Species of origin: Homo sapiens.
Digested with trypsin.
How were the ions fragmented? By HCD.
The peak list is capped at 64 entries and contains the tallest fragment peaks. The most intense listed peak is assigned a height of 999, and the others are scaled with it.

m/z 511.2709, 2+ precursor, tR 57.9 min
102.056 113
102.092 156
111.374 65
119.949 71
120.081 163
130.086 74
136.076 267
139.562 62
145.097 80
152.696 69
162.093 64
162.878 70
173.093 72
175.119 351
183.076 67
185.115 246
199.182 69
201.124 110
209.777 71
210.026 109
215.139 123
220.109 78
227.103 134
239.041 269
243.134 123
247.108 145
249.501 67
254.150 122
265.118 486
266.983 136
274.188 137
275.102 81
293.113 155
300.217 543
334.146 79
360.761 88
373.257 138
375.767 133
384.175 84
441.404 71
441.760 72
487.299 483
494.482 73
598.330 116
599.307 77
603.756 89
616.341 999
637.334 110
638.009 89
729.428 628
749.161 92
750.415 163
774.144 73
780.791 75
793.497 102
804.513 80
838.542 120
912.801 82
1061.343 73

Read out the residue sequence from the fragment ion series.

Precursor neutral mass is 1020.527 Da (m/z 511.2709, charge state 2+).

Stepping through the y ions from the C-terminus, beginning from water plus a proton (19.018):
y1 175.119: +156.101 = R
y2 274.188: +99.069 = V
y3 373.257: +99.069 = V
y4 487.299: +114.042 = N
y5 616.341: +129.042 = E
y6 729.428: +113.087 = L/I
From the end of the y ladder to the whole peptide (MH+): 292.11 = tentatively E + Y, order unknown

These steps get as far as <gap 292.11>LENVVR, leaving the gaps open. Mass does not tell L from I, so L stands for either.

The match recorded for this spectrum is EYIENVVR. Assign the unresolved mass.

292.11 Da is EY, whose residues add up to 292.106.
The whole peptide comes to 1020.524 Da, against 1020.527 measured.

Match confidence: 99%
Peak assignments: 616.341 y5, 729.428 y6, 265.118 a2, 487.299 y4, 175.119 y1, 136.076 immonium Y, 293.113 b2, 373.257 y3, 274.188 y2, 243.134 int(IE), 215.139 int(IE-CO), 598.330 y5-H2O, 102.056 a1, 275.102 b2-H2O